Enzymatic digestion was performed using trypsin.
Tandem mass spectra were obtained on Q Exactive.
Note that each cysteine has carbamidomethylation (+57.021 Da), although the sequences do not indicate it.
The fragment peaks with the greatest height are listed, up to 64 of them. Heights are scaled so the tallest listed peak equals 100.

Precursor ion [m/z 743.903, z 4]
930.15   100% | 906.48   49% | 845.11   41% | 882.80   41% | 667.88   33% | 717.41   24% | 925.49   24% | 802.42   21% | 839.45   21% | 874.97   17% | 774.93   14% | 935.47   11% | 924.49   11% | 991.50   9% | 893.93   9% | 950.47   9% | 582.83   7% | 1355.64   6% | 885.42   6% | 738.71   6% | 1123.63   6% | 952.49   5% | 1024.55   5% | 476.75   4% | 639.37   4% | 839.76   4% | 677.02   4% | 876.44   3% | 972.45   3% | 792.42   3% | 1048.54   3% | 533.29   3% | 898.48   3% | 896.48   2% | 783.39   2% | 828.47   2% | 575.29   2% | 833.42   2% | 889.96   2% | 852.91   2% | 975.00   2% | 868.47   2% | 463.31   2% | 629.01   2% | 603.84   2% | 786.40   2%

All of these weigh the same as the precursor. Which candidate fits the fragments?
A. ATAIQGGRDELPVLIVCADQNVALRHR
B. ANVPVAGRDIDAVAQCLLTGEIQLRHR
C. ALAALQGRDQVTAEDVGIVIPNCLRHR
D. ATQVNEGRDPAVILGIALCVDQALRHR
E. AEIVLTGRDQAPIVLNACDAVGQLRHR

C
Compare the matched b and y ions: 0 for A, 0 for B, 18 for C, 0 for D and 0 for E.

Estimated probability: 0.99
Peak labels:
  930.15 y25(3+)
  906.48 y24(3+)
  845.11 y22(3+)
  882.80 y23(3+)
  667.88 y11(2+)
  717.41 y12(2+)
  925.49 y16(2+)
  802.42 y21(3+)
  839.45 y14(2+)
  874.97 y15(2+)
  774.93 y13(2+)
  935.47 y7-17
  582.83 y9(2+)
  1123.63 b11
  952.49 y7
  1024.55 b10
  476.75 y7(2+)
  639.37 y10(2+)
  1048.54 y8-17
  533.29 y8(2+)
  603.84 b12-18(2+)